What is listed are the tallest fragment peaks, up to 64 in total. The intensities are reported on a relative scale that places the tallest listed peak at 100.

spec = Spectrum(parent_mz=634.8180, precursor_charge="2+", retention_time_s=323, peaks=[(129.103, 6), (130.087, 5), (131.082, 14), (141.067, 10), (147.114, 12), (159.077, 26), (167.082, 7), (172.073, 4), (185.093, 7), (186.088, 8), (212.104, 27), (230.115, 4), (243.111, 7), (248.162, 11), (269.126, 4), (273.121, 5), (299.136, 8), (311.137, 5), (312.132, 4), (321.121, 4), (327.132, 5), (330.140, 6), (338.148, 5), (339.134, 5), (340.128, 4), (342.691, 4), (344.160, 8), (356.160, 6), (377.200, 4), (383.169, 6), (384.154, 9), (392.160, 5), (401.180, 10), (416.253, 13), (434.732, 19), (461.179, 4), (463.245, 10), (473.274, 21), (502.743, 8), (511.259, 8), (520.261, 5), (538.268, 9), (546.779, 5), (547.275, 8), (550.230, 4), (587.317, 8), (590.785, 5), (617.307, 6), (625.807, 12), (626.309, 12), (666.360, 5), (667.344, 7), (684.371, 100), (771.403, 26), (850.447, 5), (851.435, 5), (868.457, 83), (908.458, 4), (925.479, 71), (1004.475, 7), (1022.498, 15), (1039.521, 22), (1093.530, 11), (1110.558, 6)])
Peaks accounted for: 684.371 = y7; 868.457 = y9; 925.479 = y10; 212.104 = b3-18; 771.403 = y8; 159.077 = b2; 1039.521 = y11; 473.274 = y5; 434.732 = y9(2+); 1022.498 = y11-17; 131.082 = a2; 416.253 = y4; 147.114 = y1; 626.309 = p-17(2+); 625.807 = p-18(2+); 248.162 = y2; 1093.530 = y12-17; 401.180 = b5; 463.245 = y10(2+); 141.067 = b2-18; 384.154 = b5-17; 538.268 = PNGPAT internal; 299.136 = SPN internal; 511.259 = y11-18(2+); 186.088 = AN internal; 547.275 = y12-17(2+); 587.317 = y6; 344.160 = b4; 167.082 = PS-18 internal; 243.111 = ANG internal; 667.344 = y7-17; 185.093 = PS internal; 356.160 = NGPS internal; 330.140 = SANG internal; 383.169 = b5-18; 1110.558 = y12; 129.103 = y1-18; 590.785 = y13-17(2+); 546.779 = y12-18(2+); 850.447 = y9-18; 327.132 = b4-17; 851.435 = y9-17; 520.261 = y11(2+); 666.360 = y7-18; 130.087 = y1-17; 273.121 = SAN internal; 342.691 = y7(2+); 908.458 = y10-17; 230.115 = b3; 172.073 = NG internal; 269.126 = NGP internal; 377.200 = y8-18(2+)
Sequence: ASANGPSPNGPATK
Confidence in the match: 0.99
Formula: C52H85N17O20 | Error: +4.5 ppm | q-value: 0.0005 | Neutral mass: 1267.621 Da | Stretches of unproven order: A1-S2, P11-A12

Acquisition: Sample origin: Acididesulfobacillus acetoxydans. Recorded for this sample: strain: DSM 29876; material: cells; medium: anoxic basal medium with glycerol and yeast extract; time: mid-exponential phase; treatment: nitrate as electron acceptor (20 mM nitrate). Proteolytic enzyme: trypsin. Setup: Orbitrap Exploris 480, HCD.